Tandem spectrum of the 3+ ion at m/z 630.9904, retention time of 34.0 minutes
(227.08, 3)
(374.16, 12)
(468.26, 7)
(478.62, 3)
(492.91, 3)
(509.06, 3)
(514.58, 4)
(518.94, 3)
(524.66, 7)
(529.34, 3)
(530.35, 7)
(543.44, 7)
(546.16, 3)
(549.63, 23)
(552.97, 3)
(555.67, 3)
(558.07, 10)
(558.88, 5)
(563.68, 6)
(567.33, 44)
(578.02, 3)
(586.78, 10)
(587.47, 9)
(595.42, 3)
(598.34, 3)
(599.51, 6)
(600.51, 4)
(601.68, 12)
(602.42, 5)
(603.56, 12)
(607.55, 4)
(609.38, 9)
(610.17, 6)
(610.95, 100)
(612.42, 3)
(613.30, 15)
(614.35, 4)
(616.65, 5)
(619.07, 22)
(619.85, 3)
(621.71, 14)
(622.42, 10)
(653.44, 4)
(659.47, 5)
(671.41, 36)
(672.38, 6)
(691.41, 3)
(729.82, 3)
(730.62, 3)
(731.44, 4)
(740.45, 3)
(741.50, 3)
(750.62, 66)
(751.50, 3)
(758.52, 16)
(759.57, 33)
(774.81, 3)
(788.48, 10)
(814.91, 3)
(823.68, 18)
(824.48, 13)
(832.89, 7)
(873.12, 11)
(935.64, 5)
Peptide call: ILM[+15.9949]PSLSPTM[+15.9949]EEGNIVK
ID confidence: high, 99%
Calculated monoisotopic mass: 1889.9478 Da; Intensity explained: 56%; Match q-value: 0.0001; Order not fixed by the main ion series: P4-L6, E12-I15
Peak identities: 227.08 [b2]; 374.16 [b3]; 468.26 [y8++]; 518.94 [y9++]; 567.33 [y10++]; 610.95 [y11++]; 653.44 [b6-H2O]; 659.47 [y6]; 671.41 [b6]; 740.45 [b7-H2O]; 750.62 [y14-H2O++]; 758.52 [b7]; 759.57 [y14++]; 788.48 [y7]; 823.68 [b15++]; 832.89 [y15++]; 873.12 [b16++]

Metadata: organism=Homo sapiens. The study maps proteins bound to the long non-coding RNA TUG1 in HEK293T cells by CRISPR-guided proximity biotinylation (CARPID) followed by quantitative mass spectrometry, under normal conditions and after camptothecin treatment. MALAT1-targeted CARPID serves as a specificity comparison. Experimental condition: strain: HEK293T; material: cells; treatment: bait: MALAT1-targeting guide RNA; method: CARPID proximity labelling, LC-MS/MS. Protease used: trypsin. Low-resolution MS/MS; allow 0.5 m/z on fragment masses.